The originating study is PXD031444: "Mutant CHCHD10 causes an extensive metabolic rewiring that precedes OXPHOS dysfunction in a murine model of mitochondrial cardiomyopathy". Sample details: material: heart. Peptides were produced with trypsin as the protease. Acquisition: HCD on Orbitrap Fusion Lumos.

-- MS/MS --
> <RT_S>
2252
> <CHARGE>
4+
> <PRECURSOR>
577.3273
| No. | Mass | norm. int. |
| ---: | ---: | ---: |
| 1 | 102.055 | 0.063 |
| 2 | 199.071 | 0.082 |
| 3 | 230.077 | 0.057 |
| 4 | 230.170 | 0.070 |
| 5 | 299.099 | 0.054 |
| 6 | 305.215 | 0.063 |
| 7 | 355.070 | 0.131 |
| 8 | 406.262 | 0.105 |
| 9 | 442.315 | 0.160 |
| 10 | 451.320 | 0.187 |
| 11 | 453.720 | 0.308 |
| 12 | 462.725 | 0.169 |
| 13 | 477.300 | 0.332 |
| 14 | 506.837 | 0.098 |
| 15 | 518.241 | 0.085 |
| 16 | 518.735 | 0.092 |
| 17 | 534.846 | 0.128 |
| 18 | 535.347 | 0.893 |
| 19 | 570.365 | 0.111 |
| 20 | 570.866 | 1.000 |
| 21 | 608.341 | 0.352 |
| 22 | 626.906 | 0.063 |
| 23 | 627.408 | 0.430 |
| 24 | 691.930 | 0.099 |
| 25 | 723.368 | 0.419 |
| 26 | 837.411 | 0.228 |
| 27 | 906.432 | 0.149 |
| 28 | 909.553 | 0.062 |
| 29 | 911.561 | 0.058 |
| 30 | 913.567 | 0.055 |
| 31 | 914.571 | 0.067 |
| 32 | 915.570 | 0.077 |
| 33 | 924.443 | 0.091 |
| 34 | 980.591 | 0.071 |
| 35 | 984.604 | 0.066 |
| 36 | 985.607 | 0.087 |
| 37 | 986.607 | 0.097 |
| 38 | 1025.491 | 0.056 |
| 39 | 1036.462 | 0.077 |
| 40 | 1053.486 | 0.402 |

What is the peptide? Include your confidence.
[+304.2071]-TAMDNSEIAGEK[+304.2071]K[+304.2071] 99%

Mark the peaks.
Imm-E = 102.055, internal DN = 230.077, intact tag = 305.215, b1 = 406.262, y2 2+ = 442.315, y1 = 451.320, b2 = 477.300, y3 2+ = 506.837, y4 2+ = 535.347, y5 2+ = 570.866, b3 = 608.341, y6 2+ = 627.408, y7 2+ = 691.930, b4 = 723.368, b5 = 837.411, b6-H2O = 906.432, b6 = 924.443, a7 = 1025.491, b7-NH3 = 1036.462, b7 = 1053.486

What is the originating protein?
MICOS complex subunit Mic60 (Immt, Q8CAQ8), residues 257 to 269.